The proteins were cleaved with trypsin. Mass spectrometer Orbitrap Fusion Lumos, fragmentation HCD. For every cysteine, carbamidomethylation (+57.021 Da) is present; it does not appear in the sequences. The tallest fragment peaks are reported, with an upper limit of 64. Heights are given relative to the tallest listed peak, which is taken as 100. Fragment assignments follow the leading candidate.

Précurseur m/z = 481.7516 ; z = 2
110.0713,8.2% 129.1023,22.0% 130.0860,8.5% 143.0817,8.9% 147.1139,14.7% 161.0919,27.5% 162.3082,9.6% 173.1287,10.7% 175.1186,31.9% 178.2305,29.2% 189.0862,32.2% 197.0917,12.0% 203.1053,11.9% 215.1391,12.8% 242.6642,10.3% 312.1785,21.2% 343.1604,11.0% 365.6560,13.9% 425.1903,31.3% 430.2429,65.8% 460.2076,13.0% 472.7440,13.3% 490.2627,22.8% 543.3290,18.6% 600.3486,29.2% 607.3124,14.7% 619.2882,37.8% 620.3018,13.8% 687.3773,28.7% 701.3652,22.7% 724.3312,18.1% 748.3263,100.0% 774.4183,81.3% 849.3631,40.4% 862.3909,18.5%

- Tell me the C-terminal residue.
  Arginine (R).

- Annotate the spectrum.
  y1 at 175.1186 | y4 at 430.2429 | y5 at 543.3290 | y6 at 600.3486 | y7 at 687.3773 | y8 at 774.4183 | b2 at 189.0862 | a2 at 161.0919 | prec-H2O++ at 472.7440

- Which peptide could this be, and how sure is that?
  - TSSSGLPSAR - confident, 99%

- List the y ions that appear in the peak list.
  y1, y4, y5, y6, y7 and y8.

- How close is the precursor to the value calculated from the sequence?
  Error in ppm: +6.0 (calculated m/z 481.7487).

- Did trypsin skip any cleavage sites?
  There are none.